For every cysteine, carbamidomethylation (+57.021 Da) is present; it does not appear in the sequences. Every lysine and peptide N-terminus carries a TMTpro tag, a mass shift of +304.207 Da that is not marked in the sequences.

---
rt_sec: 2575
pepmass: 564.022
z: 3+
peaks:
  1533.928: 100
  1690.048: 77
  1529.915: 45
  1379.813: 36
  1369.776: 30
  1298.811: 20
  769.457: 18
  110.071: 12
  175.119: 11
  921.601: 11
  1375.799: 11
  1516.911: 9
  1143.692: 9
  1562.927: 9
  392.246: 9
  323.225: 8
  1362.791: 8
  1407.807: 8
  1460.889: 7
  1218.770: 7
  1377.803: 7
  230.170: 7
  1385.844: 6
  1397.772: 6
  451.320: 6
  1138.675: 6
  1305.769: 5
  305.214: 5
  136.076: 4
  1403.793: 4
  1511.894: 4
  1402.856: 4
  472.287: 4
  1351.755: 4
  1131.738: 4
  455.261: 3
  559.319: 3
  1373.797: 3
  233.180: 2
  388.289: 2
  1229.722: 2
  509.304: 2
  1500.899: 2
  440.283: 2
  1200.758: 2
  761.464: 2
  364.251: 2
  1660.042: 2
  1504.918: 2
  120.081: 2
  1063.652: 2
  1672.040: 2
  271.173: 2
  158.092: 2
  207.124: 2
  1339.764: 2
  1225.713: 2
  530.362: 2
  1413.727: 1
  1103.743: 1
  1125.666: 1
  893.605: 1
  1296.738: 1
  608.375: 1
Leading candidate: SPKPLSPSLR (99%)
Elemental formula: C64[13C]14H134N16[15N]4O20
Calculated monoisotopic mass: 1689.0434 Da
Explained intensity: 32%
From protein: LIM domain and actin-binding protein 1 (Lima1, F1LR10)
Residues: 603-612
Organism: Rattus norvegicus
Order not shown by the fragments: P2-K3, P4-L5, P7-S8
Fragment annotation:
ion	m/z
y1-NH3+	158.092
y1+	175.119
y2-NH3+	271.173
intact tag	305.214
a1+	364.251
b1+	392.246
y4-NH3+	455.261
y4+	472.287
y5+	559.319
y7+	769.457
a3+	893.605
b3+	921.601
a5+	1103.743
b5+	1131.738
b6-H2O+	1200.758
b6+	1218.770
y9+	1298.811
b8+	1402.856
parent+	1690.048

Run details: organism=Rattus norvegicus. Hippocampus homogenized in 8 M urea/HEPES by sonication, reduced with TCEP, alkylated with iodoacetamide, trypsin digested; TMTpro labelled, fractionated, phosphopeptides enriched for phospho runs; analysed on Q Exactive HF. Experimental condition: material: hippocampus; time: young adult (8 weeks old at start); tmt mix: ethanol gavage and water gavage rats; fraction: 17. The digesting enzyme was trypsin. Acquisition instrument: Q Exactive HF.